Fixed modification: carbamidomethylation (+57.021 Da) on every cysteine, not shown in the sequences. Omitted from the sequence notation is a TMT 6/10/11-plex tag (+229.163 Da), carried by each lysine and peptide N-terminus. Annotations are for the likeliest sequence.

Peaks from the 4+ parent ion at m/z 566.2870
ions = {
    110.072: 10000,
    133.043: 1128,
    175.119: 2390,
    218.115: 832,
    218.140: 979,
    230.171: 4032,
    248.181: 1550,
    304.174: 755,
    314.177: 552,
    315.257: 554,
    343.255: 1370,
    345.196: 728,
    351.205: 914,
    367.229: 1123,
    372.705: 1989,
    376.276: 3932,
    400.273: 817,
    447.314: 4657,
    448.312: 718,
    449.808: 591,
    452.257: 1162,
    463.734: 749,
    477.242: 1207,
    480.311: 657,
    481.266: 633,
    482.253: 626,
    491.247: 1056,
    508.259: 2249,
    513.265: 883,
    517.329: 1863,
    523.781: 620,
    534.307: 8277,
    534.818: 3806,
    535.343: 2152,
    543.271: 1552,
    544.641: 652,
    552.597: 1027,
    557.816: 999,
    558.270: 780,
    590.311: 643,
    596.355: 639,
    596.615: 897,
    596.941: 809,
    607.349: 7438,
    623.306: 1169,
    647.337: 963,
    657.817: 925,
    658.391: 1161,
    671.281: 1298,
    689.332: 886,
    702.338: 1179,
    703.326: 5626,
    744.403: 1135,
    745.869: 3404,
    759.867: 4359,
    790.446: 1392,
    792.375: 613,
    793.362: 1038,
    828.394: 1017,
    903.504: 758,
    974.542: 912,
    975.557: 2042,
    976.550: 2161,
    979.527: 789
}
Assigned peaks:
m/z 110.07: Imm-H
m/z 607.35: y3
m/z 703.33: b10(2+)
m/z 447.31: y2
m/z 759.87: b11(2+)
m/z 230.17: cleaved tag
m/z 376.28: y1
m/z 372.71: y4(2+)
m/z 623.31: b9(2+)
m/z 744.40: b5
m/z 133.04: Imm-C(cam)
m/z 491.25: b2
m/z 552.60: b12(3+)
m/z 828.39: b12(2+)
m/z 647.34: b4
m/z 558.27: y12(3+)
m/z 304.17: y3(2+)
m/z 590.31: b3
Peptide call: TCVGPSREECIHCAK
Estimated confidence: very strong, 99%
Modified residues: only the fixed ones; Theoretical neutral mass: 2261.1121 Da; Precursor error: +3.0 ppm; Share of listed intensity explained: 45%; Backbone bonds with an ion: 10 of 14; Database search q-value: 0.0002; Source protein: Proprotein convertase subtilisin/kexin type 6 (Pcsk6, Q63415); Residues: 822-836

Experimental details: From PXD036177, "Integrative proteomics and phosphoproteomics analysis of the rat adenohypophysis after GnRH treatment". The origin of the sample is Rattus norvegicus. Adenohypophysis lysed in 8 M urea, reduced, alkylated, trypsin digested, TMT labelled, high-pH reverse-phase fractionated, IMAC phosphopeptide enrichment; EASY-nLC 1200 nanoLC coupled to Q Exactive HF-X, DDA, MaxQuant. Proteins were cut into peptides with trypsin. The spectra were recorded with HCD fragmentation.